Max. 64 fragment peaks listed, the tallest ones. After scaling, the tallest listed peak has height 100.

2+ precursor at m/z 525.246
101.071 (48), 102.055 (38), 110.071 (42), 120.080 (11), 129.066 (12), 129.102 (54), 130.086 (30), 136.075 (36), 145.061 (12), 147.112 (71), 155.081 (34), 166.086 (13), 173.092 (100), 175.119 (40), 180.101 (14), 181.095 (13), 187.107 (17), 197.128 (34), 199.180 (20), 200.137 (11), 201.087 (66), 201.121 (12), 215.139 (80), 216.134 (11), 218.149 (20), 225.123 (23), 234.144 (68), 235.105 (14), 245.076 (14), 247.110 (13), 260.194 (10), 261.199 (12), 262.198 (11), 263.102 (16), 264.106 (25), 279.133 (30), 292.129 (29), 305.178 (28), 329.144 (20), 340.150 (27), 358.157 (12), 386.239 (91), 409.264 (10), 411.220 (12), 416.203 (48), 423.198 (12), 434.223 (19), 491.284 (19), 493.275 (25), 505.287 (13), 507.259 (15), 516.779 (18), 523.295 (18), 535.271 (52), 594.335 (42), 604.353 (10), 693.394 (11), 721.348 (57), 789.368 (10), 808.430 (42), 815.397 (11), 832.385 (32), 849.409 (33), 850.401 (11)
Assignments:
imm Q	101.071
imm E	102.055
y1-H2O	129.102
y1-NH3	130.086
y1	147.112
a2	173.092
y2-H2O	200.137
b2	201.087
y2-NH3	201.121
y2	218.149
y3	305.178
b3	329.144
y7-H2O 2+	416.203
y4	434.223
y5	535.271
y6	721.348
y7-NH3	832.385
y7	849.409
Shortlist:
* AEQWTESAK (0.99)
PTMs: none
Molecular formula: C45H68N12O17
Cleavages seen: 7 of 8
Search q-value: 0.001
Neutral mass: 1048.477 Da
Order taken from the database: A1-E2
Apparently also in the isolation window: ELDVAHPAAK [z=2] - b3 358.157, y4 386.239, y5 523.295, y6 594.335, y8 808.430

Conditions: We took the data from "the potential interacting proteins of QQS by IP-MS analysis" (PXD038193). Sampled organism(s): Arabidopsis thaliana. Conditions of this sample: material: anthers; time: flower stage 12-15; genotype: QQS overexpression (35S:QQS-Flag); extract: anti-FLAG immunoprecipitation. Protein digestion was performed with trypsin. Run on LTQ, fragmented with HCD.